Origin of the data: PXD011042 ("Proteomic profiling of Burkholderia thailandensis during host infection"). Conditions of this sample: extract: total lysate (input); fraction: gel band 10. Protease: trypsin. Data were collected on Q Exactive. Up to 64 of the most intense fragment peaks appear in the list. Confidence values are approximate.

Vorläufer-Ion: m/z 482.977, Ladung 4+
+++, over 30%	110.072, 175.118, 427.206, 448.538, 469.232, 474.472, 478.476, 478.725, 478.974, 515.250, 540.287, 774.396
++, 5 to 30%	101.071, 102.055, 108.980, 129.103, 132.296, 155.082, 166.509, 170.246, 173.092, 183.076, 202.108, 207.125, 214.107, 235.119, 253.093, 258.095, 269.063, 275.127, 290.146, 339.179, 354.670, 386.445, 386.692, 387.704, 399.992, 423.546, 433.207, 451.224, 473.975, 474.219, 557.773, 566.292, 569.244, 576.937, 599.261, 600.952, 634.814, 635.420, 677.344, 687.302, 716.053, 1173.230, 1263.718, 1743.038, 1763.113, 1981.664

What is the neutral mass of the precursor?
Applying (m/z − 1.00728) × 4 yields 1927.879 Da.

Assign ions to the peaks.
175.118 y1 +R
290.146 y2 +D
427.206 y3 +H
214.107 y3++
540.287 y4 +L
677.344 y5 +H
339.179 y5++
774.396 y6 +P
387.704 y6++
566.292 y9++ +QTQ
634.814 y10++ +H
423.546 y10+++
469.232 y11+++ +H
576.937 y14+++ +ADH
557.773 y9-NH3++
183.076 b2-H2O
569.244 b10-H2O++
102.055 a1
173.092 a2
478.476 prec-H2O++++
478.725 prec-NH3++++
207.125 int PH-CO
235.119 int PH
253.093 int DH
275.127 int HH
101.071 immonium Q
110.072 immonium H
478.974 prec-NH3++++ 13C

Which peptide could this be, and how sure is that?
EAADHHHQTQPHLHDR [99%]

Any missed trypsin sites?
No missed sites.

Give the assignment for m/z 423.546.
Ion: y10+++. m/z: 423.546. Corresponds to the last 10 residues (HQTQPHLHDR), charge 3+.

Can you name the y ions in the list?
y1, y2, y3, y4, y5, y6, y9, y10, y11 and y14.